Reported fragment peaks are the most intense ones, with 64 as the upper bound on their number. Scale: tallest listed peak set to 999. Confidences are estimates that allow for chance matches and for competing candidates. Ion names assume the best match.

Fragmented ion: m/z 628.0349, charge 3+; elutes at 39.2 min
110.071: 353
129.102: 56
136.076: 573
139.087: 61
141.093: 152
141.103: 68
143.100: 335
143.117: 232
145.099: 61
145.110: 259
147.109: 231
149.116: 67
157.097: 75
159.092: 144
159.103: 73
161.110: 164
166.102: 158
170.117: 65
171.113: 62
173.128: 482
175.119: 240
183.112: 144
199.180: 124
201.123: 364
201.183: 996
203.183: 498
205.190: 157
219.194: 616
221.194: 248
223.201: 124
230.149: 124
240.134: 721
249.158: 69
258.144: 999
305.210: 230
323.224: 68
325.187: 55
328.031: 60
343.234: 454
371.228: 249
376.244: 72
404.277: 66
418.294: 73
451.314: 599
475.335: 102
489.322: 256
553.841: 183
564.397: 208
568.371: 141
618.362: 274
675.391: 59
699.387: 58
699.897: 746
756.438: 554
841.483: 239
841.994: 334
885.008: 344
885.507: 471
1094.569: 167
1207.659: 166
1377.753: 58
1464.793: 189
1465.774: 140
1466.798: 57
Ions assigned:
y1 451.314
y2 564.397
y6++ 489.322
y7++ 553.841
y8++ 618.362
y9++ 699.897
y10++ 756.438
y12++ 841.483
y13++ 885.008
b2 201.123
b3 258.144
b4 371.228
b2-H2O 183.112
b3-H2O 240.134
a2 173.128
a3 230.149
a4 343.234
int. GV-CO 129.102
int. GL-CO 143.117
int. GV 157.097
int. GL 171.113
imm Y 136.076
intact tag 305.210
y13++ isotope 885.507
Matches:
#1 ISGLIYEETRGVLK(itraq8) (99%)
PTMs: an iTRAQ 8-plex tag on K14; Precursor mass error: -2.6 ppm; Cleavages seen: 10 of 13; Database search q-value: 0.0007; Measured neutral mass: 1881.083 Da

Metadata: The enzyme used for digestion was trypsin. What were the spectra measured on? Q Exactive.